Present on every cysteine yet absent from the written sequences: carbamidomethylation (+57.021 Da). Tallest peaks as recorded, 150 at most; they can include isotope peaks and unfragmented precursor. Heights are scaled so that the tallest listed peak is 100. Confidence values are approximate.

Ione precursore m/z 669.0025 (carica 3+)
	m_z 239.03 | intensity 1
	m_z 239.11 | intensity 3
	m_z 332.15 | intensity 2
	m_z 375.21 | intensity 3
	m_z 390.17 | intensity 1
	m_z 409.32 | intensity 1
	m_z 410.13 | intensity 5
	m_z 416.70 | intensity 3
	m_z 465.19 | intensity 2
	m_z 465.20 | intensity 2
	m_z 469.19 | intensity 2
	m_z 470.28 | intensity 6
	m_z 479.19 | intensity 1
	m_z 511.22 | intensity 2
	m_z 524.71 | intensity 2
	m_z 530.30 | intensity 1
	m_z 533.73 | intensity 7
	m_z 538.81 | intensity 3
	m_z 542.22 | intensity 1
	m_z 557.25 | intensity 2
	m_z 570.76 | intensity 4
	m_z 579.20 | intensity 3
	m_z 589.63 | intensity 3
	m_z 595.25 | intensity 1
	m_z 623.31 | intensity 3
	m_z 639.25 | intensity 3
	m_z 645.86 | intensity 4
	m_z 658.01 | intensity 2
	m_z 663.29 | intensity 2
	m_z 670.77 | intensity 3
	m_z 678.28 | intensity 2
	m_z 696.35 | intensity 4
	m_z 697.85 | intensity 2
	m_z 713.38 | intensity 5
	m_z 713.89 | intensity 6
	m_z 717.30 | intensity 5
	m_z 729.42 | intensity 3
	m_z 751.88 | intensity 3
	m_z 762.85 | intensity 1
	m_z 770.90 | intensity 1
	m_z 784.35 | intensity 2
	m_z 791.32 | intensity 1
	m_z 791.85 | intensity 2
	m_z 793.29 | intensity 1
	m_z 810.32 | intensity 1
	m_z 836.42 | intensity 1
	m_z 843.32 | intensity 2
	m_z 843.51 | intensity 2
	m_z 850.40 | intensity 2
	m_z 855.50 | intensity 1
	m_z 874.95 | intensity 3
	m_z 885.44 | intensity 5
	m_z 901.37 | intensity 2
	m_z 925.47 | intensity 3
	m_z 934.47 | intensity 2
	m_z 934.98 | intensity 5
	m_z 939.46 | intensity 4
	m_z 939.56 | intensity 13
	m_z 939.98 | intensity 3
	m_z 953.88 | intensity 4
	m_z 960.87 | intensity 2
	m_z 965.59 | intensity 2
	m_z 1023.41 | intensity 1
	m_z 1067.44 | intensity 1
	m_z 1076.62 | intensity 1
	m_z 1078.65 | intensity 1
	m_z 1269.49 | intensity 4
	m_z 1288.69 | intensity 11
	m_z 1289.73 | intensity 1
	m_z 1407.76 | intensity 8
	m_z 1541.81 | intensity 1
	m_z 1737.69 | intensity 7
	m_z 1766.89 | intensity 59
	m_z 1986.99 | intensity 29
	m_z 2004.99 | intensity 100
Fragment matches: parent 2004.99 | y15 1766.89 | y8 939.56 | y11 1288.69 | y12-H2O 1407.76 | b9²⁺ 533.73 | y8²⁺ 470.28 | y12²⁺ 713.38 | b6 717.30 | b2 239.11 | y6 729.42 | y15-H2O²⁺ 874.95 | y9²⁺ 538.81 | y16³⁺ 623.31 | y16-H2O²⁺ 925.47 | y15³⁺ 589.63 | b13²⁺ 751.88 | y16²⁺ 934.47 | b4 465.20 | b9-H2O²⁺ 524.71 | b8²⁺ 465.19 | y9-NH3²⁺ 530.30 | int PEDH 479.19 | y9 1076.62 | y13²⁺ 770.90
Assignment: HTPEDHPDHPLLLEAQR 99%
Monoisotopic mass: 2003.9813 Da
Intensity explained: 63%
Cleavages seen: 9 of 16
Protein: Rho guanine nucleotide exchange factor 17 (ARHGEF17, Q96PE2)
Residues: 1226-1242
Protein's organism: Homo sapiens
Order not shown by the fragments: P3-E4, P7-D8, P10-L11, E14-R17

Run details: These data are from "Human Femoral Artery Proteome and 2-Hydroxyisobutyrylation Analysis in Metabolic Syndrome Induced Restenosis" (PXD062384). Organism: Homo sapiens. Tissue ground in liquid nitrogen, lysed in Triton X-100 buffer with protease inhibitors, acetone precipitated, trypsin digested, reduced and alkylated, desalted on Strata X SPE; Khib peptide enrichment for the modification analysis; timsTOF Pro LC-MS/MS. The protease here was trypsin. The instrument was timsTOF Pro. Fragments with a clear isotope pattern were recalculated as singly charged ions.